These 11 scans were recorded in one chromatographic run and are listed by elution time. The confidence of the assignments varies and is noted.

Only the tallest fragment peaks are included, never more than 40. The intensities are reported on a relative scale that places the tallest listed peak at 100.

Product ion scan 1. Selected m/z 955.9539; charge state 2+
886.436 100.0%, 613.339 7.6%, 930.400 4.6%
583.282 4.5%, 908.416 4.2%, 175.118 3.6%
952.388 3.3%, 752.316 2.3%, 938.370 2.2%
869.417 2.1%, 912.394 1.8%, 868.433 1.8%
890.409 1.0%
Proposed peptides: no reliable match

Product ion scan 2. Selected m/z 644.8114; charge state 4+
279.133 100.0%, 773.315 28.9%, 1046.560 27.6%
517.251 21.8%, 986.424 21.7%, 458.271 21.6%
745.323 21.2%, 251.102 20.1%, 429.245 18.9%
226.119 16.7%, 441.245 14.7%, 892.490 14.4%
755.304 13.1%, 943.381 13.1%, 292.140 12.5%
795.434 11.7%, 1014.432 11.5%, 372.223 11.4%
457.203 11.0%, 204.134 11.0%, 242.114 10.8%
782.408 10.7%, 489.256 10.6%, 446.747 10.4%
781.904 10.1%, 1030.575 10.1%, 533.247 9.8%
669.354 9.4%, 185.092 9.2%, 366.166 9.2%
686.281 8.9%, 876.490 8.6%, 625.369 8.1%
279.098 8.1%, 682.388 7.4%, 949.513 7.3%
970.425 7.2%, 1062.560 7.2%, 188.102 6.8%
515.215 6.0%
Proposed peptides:
* GDRGENGSP[+15.9949]GAPGAPGHPGPP[+15.9949]GPVGPAGK [70%]
Peak assignments: 773.315 is b8, 1046.560 is y12, 517.251 is internal PGAPGH, 986.424 is a11, 745.323 is a8, 429.245 is y5, 226.119 is internal GAP, 892.490 is y10, 755.304 is b8-H2O, 943.381 is b10, 292.140 is internal PGH, 795.434 is y9, 1014.432 is b11, 372.223 is y4, 204.134 is y2, 242.114 is internal P[+15.9949]GA, 782.408 is y18(2+)+i, 489.256 is y17(3+), 446.747 is y10(2+), 781.904 is y18(2+), 669.354 is y15(2+), 686.281 is b7, 625.369 is y7, 682.388 is y8, 949.513 is y11, 515.215 is b5

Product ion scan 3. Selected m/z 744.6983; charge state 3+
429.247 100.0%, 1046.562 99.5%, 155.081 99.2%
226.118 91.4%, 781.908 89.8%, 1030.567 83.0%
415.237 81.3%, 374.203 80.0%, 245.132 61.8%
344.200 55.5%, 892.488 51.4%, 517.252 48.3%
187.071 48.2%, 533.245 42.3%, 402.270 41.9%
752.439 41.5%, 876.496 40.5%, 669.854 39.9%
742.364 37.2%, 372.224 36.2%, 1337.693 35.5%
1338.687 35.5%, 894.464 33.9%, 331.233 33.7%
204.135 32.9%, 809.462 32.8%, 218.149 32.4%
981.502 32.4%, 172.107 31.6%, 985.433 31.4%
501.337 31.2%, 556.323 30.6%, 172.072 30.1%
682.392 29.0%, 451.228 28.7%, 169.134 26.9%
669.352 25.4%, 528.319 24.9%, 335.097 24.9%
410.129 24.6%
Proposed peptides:
* GENGSPGAPGAP[+15.9949]GHPGPPGPVGPAGK [15%]
* GENGSPGAPGAPGHP[+15.9949]GPPGPVGPAGK [15%]
* GENGSPGAPGAPGHPGPP[+15.9949]GPVGPAGK [10%]
The fragments leave the site open.
Peak assignments (first sequence): 429.247 is y5, 226.118 is internal PGA, 781.908 is y18(2+), 1030.567 is y12, 187.071 is b2, 533.245 is internal PGAP[+15.9949]GH, 876.496 is y10, 669.854 is y15(2+)+i, 372.224 is y4, 1337.693 is y15, 1338.687 is y15+i, 894.464 is y21(2+), 204.135 is y2, 682.392 is y8, 451.228 is internal PGAPGA, 669.352 is y15(2+), 528.319 is y6

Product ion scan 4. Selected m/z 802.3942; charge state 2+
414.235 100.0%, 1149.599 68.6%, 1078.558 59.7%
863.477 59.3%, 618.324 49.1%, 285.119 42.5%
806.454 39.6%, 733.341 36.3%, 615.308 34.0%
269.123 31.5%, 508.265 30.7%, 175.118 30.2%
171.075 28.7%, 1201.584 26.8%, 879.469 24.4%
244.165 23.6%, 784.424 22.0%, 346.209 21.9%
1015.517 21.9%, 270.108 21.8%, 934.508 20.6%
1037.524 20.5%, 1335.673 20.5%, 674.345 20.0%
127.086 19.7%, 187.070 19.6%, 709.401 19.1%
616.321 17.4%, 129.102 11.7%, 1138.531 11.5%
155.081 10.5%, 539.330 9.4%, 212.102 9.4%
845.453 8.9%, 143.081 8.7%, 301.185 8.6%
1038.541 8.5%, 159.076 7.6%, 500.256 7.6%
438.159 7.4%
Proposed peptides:
* GPNGEAGSAGPP[+15.9949]GPPGLR [70%]
Peak assignments: 1149.599 is y13, 1078.558 is y12, 863.477 is y9, 806.454 is y8, 269.123 is b3, 175.118 is y1, 934.508 is y10, 1335.673 is y15, 127.086 is a2, 709.401 is y7, 155.081 is b2, 539.330 is y5, 438.159 is b5-NH3

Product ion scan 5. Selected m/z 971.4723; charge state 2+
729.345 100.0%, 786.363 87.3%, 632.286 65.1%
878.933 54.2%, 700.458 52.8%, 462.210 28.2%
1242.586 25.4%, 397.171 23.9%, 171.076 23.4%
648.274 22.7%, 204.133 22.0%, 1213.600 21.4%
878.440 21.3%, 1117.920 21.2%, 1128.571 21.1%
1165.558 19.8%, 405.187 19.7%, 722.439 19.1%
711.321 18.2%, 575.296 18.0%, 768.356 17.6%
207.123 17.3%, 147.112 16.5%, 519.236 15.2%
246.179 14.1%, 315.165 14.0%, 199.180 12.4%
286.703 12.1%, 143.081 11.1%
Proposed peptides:
* GEP[+15.9949]GPHGIQGPIGPP[+15.9949]GEEGK [35%]
Peak assignments: 729.345 is y7, 786.363 is y8, 632.286 is y6, 462.210 is internal P[+15.9949]GPHG, 397.171 is internal EP[+15.9949]GP, 171.076 is internal P[+15.9949]G, 648.274 is b7, 204.133 is y2, 1213.600 is b13, 878.440 is y18(2+), 405.187 is internal P[+15.9949]GPH, 711.321 is y7-H2O, 575.296 is internal P[+15.9949]GPHGI, 768.356 is y8-H2O, 147.112 is y1, 519.236 is y5, 315.165 is y3-H2O, 143.081 is internal P[+15.9949]G-CO

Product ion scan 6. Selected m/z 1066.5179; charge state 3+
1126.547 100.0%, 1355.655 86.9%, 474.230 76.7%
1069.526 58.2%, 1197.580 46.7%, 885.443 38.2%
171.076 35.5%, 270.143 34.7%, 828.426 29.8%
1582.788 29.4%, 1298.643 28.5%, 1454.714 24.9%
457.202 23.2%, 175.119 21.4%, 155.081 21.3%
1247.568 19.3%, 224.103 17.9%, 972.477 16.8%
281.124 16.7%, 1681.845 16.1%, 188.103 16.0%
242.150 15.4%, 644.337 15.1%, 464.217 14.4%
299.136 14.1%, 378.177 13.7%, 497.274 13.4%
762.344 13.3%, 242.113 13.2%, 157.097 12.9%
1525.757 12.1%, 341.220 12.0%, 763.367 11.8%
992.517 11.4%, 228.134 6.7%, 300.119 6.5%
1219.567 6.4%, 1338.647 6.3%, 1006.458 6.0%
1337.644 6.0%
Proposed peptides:
* GPSGPPGPDGNKGEP[+15.9949]GVVGAVGTAGPSGPSGLP[+15.9949]GER [70%]
Peak assignments: 1126.547 is y12, 1355.655 is y15, 474.230 is y4, 1069.526 is y11, 1197.580 is y13, 885.443 is y9, 171.076 is internal P[+15.9949]G, 270.143 is internal P[+15.9949]GV, 828.426 is y8, 1582.788 is y18, 1298.643 is y14, 1454.714 is y16, 457.202 is y4-NH3, 175.119 is y1, 155.081 is b2, 1247.568 is b14, 224.103 is b3-H2O, 972.477 is y10, 281.124 is b4-H2O, 1681.845 is y19, 644.337 is y6, 464.217 is internal PPGPD, 299.136 is b4, 378.177 is b5-H2O, 497.274 is internal P[+15.9949]GVVGA, 762.344 is b9, 242.113 is b3, 157.097 is internal GV, 1525.757 is y17, 228.134 is internal VGA, 300.119 is internal GEP[+15.9949], 1219.567 is a14, 1338.647 is y15-H2O+i, 1337.644 is y15-H2O

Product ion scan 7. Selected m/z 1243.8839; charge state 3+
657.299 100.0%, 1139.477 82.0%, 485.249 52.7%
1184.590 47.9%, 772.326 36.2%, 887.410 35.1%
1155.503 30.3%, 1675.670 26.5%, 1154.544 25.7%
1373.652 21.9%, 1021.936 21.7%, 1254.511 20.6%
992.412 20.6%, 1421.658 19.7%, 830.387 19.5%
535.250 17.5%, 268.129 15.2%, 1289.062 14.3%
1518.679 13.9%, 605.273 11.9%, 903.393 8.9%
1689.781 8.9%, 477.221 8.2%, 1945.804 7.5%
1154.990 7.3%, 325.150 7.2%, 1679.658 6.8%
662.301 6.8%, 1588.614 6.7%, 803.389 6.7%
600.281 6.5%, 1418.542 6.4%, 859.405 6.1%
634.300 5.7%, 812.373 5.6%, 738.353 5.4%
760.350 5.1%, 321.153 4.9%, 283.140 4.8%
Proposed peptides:
* GPQGHQGPAGP[+15.9949]PGP[+15.9949]PGPP[+15.9949]GPP[+15.9949]GVSGGGYDFGYDGDFYR [25%]
* GPQGHQGPAGPP[+15.9949]GP[+15.9949]PGPP[+15.9949]GP[+15.9949]PGVSGGGYDFGYDGDFYR [25%]
* GPQGHQGPAGP[+15.9949]PGPP[+15.9949]GPP[+15.9949]GP[+15.9949]PGVSGGGYDFGYDGDFYR [15%]
The fragments leave the site open.
Peak assignments (first sequence): 657.299 is y5, 1139.477 is y9, 485.249 is y3, 772.326 is y6, 887.410 is b10, 1675.670 is y15, 1154.544 is b13, 1254.511 is y10, 992.412 is y8, 1421.658 is b16, 830.387 is b9, 535.250 is internal P[+15.9949]PGP[+15.9949]PG, 268.129 is internal GP[+15.9949]P, 605.273 is b6, 477.221 is b5, 1154.990 is y22(2+), 325.150 is internal GP[+15.9949]PG, 662.301 is b7, 1588.614 is y14, 600.281 is y4, 634.300 is b14(2+), 812.373 is b9-H2O, 321.153 is y2-NH3, 283.140 is b3

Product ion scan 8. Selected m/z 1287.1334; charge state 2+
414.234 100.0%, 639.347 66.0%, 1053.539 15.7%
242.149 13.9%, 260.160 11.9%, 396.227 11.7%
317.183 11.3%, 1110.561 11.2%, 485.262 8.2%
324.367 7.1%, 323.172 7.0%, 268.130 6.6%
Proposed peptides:
* GSDGSVGPVGPAGPIGSAGPP[+15.9949]GFPGAPGP[+15.9949]K [25%]
* GSDGSVGPVGPAGPIGSAGPP[+15.9949]GFPGAP[+15.9949]GPK [10%]
The fragments leave the site open.
Peak assignments (first sequence): 414.234 is y4, 639.347 is y7, 1053.539 is y11, 242.149 is y2-H2O, 260.160 is y2, 396.227 is y4-H2O, 317.183 is y3, 1110.561 is y12, 323.172 is internal PAGP, 268.130 is internal GPP[+15.9949]

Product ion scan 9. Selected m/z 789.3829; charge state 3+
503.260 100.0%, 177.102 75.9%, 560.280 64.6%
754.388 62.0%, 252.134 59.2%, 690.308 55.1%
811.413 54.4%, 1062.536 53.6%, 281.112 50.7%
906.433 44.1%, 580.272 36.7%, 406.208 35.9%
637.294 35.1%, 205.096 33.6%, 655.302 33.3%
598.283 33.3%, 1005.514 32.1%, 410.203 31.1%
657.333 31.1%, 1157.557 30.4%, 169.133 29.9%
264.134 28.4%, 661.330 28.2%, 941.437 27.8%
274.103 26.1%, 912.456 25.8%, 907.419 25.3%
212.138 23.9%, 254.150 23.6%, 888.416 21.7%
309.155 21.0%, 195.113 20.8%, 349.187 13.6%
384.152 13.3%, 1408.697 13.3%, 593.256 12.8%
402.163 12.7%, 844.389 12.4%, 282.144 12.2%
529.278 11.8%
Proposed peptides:
* PPGPPGPPGLGGNFAAQMAGGFDEK [45%]
Peak assignments: 503.260 is b6, 177.102 is b2-H2O, 754.388 is b9, 252.134 is b3, 406.208 is internal PGPPG, 309.155 is internal GPPG, 195.113 is b2, 349.187 is b4

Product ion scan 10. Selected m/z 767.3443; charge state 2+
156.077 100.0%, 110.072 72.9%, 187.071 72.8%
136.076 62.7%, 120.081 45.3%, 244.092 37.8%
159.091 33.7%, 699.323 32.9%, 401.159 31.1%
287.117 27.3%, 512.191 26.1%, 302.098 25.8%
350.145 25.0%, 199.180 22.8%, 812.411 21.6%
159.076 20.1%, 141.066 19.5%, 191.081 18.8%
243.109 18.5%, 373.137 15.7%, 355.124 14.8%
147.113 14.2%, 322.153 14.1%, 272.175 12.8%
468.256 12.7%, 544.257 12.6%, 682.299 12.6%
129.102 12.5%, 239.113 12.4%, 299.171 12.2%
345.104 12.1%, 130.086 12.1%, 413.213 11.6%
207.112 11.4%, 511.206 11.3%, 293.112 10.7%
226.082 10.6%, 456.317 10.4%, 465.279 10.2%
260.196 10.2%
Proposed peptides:
* ADGEYWLGLQNMH [99%]
Mods: none | Chemical formula: C68H96N18O21S | Calculated monoisotopic mass: 1532.6718 Da | Order not fixed by the main ion series: A1-D2, Y5-W6, G8-Q10
Peak assignments: 156.077 is y1, 110.072 is imm(H), 187.071 is b2, 136.076 is imm(Y), 244.092 is b3, 159.091 is imm(W), 699.323 is y6, 401.159 is y3, 287.117 is y2, 512.191 is y4-NH3, 302.098 is internal DGE, 812.411 is y7, 159.076 is a2, 243.109 is internal QN, 373.137 is b4, 355.124 is b4-H2O, 682.299 is y6-NH3, 299.171 is internal GLQ, 413.213 is internal GLQN, 511.206 is y4-H2O, 293.112 is internal EY, 226.082 is b3-H2O

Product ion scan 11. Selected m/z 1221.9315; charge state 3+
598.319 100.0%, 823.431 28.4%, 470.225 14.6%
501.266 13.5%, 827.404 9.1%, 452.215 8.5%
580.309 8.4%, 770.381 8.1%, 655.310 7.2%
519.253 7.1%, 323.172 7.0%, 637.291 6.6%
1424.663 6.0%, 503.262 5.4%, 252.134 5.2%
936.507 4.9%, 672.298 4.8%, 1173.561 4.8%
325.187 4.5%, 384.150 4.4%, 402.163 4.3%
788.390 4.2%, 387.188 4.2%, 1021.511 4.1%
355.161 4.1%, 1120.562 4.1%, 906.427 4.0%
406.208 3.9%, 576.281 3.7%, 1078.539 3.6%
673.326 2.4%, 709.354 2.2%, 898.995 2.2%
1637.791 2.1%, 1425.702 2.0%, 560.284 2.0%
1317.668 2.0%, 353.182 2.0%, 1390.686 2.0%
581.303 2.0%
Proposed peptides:
* TGDAGPVGPPGPP[+15.9949]GPPGPPGPPSAGFDFSFLPQPPQEK [30%]
Peak assignments: 598.319 is y5, 823.431 is y7, 501.266 is y4, 452.215 is internal PPQE, 580.309 is y5-H2O, 655.310 is b8, 519.253 is internal PPGPP[+15.9949]G, 323.172 is internal PQP, 637.291 is b8-H2O, 1424.663 is b17, 503.262 is internal PPGPPG, 252.134 is internal GPP, 936.507 is y8, 1173.561 is b14, 325.187 is internal AGPV, 384.150 is b5-H2O, 402.163 is b5, 387.188 is y3-NH3, 355.161 is internal PQE, 1120.562 is y21(2+), 906.427 is b11, 406.208 is internal PGPPG, 709.354 is y6-NH3, 1317.668 is y11, 353.182 is internal PPSA, 581.303 is y5-NH3

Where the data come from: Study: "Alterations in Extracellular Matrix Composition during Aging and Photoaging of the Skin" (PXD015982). The sample originates from Homo sapiens. Conditions of this sample: material: skin, hip. Enzyme used for proteolysis: trypsin. The instrument was LTQ Orbitrap Velos.